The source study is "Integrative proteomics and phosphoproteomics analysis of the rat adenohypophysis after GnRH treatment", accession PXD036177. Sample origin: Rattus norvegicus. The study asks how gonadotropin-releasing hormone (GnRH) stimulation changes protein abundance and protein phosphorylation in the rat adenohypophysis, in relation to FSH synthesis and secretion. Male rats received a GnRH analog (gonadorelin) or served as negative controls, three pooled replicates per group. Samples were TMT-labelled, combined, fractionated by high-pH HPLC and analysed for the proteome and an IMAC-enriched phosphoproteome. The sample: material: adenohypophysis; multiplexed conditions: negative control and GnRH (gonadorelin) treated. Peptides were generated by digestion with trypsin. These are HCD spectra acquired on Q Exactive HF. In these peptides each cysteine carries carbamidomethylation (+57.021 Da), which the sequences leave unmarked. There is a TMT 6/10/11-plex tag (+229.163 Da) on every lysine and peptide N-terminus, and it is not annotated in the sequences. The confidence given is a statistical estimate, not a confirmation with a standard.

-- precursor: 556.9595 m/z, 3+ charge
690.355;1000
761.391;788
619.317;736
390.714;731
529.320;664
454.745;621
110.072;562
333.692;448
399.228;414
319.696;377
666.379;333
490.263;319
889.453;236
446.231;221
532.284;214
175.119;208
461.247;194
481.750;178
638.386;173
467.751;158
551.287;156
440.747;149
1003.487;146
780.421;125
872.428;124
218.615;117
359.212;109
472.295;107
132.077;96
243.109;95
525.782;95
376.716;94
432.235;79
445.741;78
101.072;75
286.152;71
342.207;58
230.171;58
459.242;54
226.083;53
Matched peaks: immonium Q 101.07 | immonium H 110.07 | y1 175.12 | intact tag 230.17 | internal NQ 243.11 | y2-NH3 286.15 | b4 2+ 333.69 | b1 359.21 | b5 2+ 390.71 | b6-H2O 2+ 445.74 | b6-NH3 2+ 446.23 | b6 2+ 454.75 | y4 461.25 | b2 472.30 | b7-NH3 2+ 481.75 | b7 2+ 490.26 | b8 2+ 525.78 | b3 529.32 | y5 532.28 | p-NH3 3+ 551.29 | y6 619.32 | a4 638.39 | b4 666.38 | y7 690.36 | y8 761.39 | b5 780.42 | y9-NH3 872.43 | y9 889.45 | y10 1003.49
What it could be:
  ELGHNQAASASAQR [99%]
Modifications: only the fixed ones | Precursor mass error: +1.5 ppm | Matched intensity: 84% | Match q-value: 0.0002 | Protein's organism: Rattus norvegicus | Precursor neutral mass: 1667.857 Da